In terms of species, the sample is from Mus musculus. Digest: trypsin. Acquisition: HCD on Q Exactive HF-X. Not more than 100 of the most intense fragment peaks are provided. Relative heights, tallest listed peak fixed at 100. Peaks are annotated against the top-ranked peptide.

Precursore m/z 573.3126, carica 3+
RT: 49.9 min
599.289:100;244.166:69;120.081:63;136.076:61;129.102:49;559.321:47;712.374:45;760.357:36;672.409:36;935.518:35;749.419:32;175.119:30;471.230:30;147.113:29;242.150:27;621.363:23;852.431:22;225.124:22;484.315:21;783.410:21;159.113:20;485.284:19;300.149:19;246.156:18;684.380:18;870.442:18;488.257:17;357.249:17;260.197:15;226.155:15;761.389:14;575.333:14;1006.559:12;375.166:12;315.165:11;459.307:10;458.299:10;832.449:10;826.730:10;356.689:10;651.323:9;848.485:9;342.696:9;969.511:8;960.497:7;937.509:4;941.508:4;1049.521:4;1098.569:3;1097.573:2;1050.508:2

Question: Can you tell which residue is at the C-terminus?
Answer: Lysine, written K.

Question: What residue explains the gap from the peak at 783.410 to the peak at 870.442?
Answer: Measured gap 87.032 versus residue mass 87.032: a match to serine (S).

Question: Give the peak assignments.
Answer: 129.102: y1-H2O | 136.076: imm. Y | 147.113: y1 | 226.155: y2-H2O | 242.150: internal QL | 244.166: y2 | 300.149: b5++ | 315.165: internal SVQ | 356.689: b6++ | 357.249: y3 | 458.299: y4 | 471.230: b4 | 599.289: b5 | 621.363: y5 | 684.380: a6 | 712.374: b6 | 749.419: y6 | 783.410: b7 | 848.485: y7 | 852.431: b8-H2O | 870.442: b8 | 935.518: y8 | 969.511: b9 | 1006.559: y9 | 1097.573: b10 | 1098.569: b10 isotope

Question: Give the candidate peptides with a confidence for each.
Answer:
#1 NRAEQLASVQYTLPK (0.99)

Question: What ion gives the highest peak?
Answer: m/z 599.289 = b5; the first 5 residues (NRAEQ), charge 1+.

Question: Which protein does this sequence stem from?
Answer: Tight junction protein 1 (Tjp1, P39447), residues 578 to 592.